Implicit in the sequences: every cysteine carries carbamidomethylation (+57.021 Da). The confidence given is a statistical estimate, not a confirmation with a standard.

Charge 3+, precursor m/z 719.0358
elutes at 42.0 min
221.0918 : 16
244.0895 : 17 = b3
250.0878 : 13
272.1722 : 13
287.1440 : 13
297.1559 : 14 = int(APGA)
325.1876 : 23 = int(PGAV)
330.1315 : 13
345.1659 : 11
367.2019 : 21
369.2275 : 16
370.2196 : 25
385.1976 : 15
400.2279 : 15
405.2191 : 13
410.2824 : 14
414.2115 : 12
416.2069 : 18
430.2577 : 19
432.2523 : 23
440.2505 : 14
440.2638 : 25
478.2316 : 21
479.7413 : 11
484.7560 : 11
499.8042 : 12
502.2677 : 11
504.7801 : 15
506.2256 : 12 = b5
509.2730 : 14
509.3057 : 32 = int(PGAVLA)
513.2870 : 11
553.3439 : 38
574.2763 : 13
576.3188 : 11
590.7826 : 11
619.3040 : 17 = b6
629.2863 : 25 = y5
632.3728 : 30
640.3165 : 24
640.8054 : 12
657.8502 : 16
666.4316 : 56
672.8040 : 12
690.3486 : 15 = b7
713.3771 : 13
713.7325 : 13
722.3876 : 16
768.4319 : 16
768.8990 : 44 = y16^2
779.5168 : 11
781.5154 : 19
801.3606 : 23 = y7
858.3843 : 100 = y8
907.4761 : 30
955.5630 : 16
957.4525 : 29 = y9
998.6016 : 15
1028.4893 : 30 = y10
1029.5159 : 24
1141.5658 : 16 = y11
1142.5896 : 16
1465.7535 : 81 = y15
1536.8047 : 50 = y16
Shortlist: {"GEGVYLAPGAVLAVGATMEHGR": 0.90}
Theoretical neutral mass: 2154.0892 Da | Intensity explained: 39% | Bond coverage: 10 of 21 | Protein match: DadA-related amino acid oxidase (CCNA_02414, A0A0H3C908) | Neutral mass: 2154.086 Da | Stretches of unproven order: G1-G3, V4-Y5, P8-V11, A16-T17, M18-R22

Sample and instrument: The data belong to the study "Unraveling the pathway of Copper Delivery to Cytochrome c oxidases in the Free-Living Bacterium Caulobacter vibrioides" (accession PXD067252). The analysed material came from Caulobacter vibrioides NA1000. Protein cleavage by trypsin. The instrument was timsTOF Pro.